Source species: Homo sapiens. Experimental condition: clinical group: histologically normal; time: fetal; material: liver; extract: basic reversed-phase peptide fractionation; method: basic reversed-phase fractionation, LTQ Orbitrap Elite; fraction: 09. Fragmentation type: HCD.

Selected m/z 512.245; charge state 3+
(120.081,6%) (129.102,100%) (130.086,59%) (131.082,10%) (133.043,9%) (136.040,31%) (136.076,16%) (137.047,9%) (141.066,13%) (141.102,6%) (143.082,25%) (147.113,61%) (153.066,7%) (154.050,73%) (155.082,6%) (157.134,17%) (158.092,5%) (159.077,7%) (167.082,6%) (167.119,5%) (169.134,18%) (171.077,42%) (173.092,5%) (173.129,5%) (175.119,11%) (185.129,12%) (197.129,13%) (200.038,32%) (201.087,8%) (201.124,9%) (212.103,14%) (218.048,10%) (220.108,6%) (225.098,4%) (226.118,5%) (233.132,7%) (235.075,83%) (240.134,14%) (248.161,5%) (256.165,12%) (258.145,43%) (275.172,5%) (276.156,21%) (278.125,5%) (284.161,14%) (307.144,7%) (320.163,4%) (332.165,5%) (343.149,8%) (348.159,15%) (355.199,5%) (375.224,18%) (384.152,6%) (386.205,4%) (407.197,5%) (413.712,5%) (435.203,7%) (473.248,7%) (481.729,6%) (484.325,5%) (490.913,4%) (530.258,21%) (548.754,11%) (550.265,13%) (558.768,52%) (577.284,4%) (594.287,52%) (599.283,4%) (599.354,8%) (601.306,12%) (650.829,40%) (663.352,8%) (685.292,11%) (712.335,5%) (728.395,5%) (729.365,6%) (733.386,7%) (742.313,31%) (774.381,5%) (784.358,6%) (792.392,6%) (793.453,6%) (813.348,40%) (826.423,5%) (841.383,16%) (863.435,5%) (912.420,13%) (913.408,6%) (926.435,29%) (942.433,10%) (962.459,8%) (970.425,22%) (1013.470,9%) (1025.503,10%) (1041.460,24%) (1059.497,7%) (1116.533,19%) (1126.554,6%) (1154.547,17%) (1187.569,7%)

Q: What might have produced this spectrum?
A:
1. SM[+15.9949]LAGPNDRSDVEK	high, 99%

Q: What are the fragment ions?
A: 147.113 (y1); 276.156 (y2); 375.224 (y3); 577.284 (y5); 733.386 (y6); 962.459 (y8); 481.729 (y8^2); 530.258 (y9^2); 1116.533 (y10); 558.768 (y10^2); 1187.569 (y11); 594.287 (y11^2); 650.829 (y12^2); 235.075 (b2); 348.159 (b3); 129.102 (y1-18); 130.086 (y1-17); 258.145 (y2-18); 171.077 (b2-64); 284.161 (b3-64); 355.199 (b4-64); 320.163 (a3); 490.913 (p-64^3); 226.118 (internal AGP); 332.165 (internal M[+15.9949]LA); 384.152 (internal GPND); 685.292 (internal PNDRSD)

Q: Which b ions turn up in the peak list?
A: b2 and b3.

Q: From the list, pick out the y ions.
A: y1, y2, y3, y5, y6, y8, y9, y10, y11 and y12.

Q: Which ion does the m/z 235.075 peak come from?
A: For m/z 235.075, the assignment is b2: the first 2 residues (SM), charge 1+.